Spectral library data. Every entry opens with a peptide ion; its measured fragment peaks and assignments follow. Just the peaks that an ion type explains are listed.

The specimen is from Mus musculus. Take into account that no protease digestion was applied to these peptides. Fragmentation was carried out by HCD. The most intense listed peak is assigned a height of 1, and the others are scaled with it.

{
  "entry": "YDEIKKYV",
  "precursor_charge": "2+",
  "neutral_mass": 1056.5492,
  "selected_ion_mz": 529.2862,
  "productMz": [102.055, 118.087, 136.076, 215.139, 242.186, 243.134, 245.077, 251.103, 257.197, 279.098, 281.150, 381.231, 390.237, 408.141, 409.245, 447.751, 470.743, 520.276, 537.340, 650.424, 777.414, 779.466, 894.493],
  "int": [0.070, 0.072, 1.000, 0.103, 0.044, 0.062, 0.079, 0.162, 0.084, 0.238, 0.073, 0.090, 0.040, 0.118, 0.075, 0.132, 0.069, 0.055, 0.093, 0.046, 0.092, 0.067, 0.087],
  "label": ["immonium E", "y1", "immonium Y", "internal-EI-CO", "internal-IK", "internal-EI", "internal-DE", "a2", "internal-KK", "b2", "y2", "y6-H2O++", "y6++", "b3", "y3", "y7++", "b7++", "parent-H2O++", "y4", "y5", "b6", "y6", "y7"]
}
Probability: 99%

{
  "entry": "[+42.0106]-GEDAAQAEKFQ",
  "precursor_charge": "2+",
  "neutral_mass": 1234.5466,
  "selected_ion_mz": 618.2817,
  "productMz": [102.056, 120.081, 130.050, 147.077, 229.082, 294.145, 316.115, 344.110, 415.147, 422.241, 476.251, 486.184, 551.283, 622.321, 685.280, 733.352, 821.417],
  "int": [0.115, 0.250, 0.569, 0.377, 0.339, 0.280, 0.172, 1.000, 0.732, 0.223, 0.104, 0.198, 0.119, 0.223, 0.098, 0.124, 0.125],
  "label": ["immonium E", "immonium F", "y1-NH3", "y1", "b2", "y2", "a3", "b3", "b4", "y3", "internal-AEKF", "b5", "y4", "y5", "b7", "y6-NH3", "y7"]
}
Probability: 99%

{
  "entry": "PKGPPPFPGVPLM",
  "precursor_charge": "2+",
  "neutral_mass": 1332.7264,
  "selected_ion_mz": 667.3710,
  "productMz": [120.081, 150.059, 226.155, 254.150, 263.143, 360.196, 477.283, 487.777, 496.256, 536.304, 613.339, 721.404, 818.457, 875.479, 946.552, 954.511, 974.547],
  "int": [0.186, 0.106, 0.204, 0.131, 0.204, 1.000, 0.051, 0.061, 0.077, 0.075, 0.116, 0.199, 0.055, 0.089, 0.132, 0.051, 0.747],
  "label": ["immonium F", "y1", "b2", "internal-PGV", "y2", "y3", "b5", "b10++", "internal-PPFPG", "b11++", "y6", "b7", "b8", "b9", "a10", "y9", "b10"]
}
Probability: 99%